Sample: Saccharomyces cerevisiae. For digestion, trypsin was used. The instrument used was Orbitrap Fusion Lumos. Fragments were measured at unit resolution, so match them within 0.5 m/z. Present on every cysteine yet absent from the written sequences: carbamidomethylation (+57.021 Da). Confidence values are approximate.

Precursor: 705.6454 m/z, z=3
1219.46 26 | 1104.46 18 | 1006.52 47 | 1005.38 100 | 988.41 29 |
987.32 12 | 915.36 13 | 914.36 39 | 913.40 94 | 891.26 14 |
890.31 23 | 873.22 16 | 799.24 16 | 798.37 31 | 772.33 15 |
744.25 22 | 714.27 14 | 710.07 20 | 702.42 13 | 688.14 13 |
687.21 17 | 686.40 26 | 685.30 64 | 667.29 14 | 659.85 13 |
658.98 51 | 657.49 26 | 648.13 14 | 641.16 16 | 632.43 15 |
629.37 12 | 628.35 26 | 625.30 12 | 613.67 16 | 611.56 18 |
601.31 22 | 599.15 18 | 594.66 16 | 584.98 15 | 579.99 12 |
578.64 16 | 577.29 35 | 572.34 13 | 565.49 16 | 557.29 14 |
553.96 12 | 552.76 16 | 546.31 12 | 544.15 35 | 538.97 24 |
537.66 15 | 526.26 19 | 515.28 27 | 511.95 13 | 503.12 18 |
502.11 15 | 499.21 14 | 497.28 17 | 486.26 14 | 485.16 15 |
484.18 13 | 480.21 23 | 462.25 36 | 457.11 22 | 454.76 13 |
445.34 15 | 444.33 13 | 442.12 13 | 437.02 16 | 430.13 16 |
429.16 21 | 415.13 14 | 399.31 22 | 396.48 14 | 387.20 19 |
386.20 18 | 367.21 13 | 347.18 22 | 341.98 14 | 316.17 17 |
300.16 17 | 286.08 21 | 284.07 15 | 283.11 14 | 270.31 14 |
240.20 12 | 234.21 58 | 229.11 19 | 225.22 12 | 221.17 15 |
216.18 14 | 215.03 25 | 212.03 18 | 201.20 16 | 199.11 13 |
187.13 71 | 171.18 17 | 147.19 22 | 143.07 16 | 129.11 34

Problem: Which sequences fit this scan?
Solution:
  KAADELGIDVDS(ph)DEDDISK: 0.99

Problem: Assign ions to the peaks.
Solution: 129.11 = y1-H2O, 147.19 = y1, 234.21 = y2, 347.18 = y3, 386.20 = b4, 462.25 = y4, 497.28 = b5-H2O, 515.28 = b5, 577.29 = y5, 628.35 = b6, 629.37 = b6 isotope, 648.13 = b12(2+), 658.98 = y11(2+), 685.30 = b7, 686.40 = b7 isotope, 744.25 = y13(2+), 798.37 = b8, 799.24 = b8 isotope, 890.31 = y8-H3PO4, 891.26 = y8-H3PO4 isotope, 913.40 = b9, 914.36 = b9 isotope, 988.41 = y8

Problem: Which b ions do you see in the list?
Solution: b4, b5, b6, b7, b8, b9 and b12.